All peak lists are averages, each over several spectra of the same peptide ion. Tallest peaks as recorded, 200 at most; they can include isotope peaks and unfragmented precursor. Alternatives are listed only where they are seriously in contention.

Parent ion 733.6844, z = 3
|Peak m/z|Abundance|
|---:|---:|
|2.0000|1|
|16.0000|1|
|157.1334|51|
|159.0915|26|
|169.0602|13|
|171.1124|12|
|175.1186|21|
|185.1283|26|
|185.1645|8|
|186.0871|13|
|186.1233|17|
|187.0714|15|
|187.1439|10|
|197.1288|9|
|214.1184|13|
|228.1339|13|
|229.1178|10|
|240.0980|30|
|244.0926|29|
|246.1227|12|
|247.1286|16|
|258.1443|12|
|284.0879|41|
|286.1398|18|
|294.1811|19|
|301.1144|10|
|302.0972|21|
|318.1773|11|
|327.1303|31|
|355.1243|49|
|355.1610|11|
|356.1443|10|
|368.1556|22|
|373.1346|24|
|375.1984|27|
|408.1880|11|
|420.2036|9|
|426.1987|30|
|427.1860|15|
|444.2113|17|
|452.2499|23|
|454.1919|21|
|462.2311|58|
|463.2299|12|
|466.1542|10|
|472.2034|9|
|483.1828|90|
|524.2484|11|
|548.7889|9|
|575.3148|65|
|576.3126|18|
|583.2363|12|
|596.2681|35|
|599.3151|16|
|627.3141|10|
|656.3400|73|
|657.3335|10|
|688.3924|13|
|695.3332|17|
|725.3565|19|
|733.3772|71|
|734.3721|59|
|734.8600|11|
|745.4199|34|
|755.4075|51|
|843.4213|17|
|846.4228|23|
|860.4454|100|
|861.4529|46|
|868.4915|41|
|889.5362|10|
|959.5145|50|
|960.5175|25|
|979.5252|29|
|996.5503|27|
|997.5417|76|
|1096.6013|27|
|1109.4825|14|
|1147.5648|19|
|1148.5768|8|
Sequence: AISWSTDYQGMVN[+0.9840]GILSGNGK, very high, 99%
PTMs: deamidation on N13
Elemental formula: C95H147N25O33S
Monoisotopic mass: 2198.0314 Da
Species: Escherichia coli
Ion assignments:
mz,ion
318.1773,y3
375.1984,y4
462.2311,y5
575.3148,y6
688.3924,y7
745.4199,y8
860.4454,y9
959.5145,y10
185.1283,b2
1109.4825,b10
186.1233,y2-H2O
843.4213,y9-NH3
157.1334,a2
258.1443,int. LSG
286.1398,int. N[+0.9840]GI
159.0915,imm W
463.2299,y5 isotope
576.3126,y6 isotope
861.4529,y9 isotope
960.5175,y10 isotope

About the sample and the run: The biological source of the sample is Escherichia coli. Method used for fragmentation: HCD.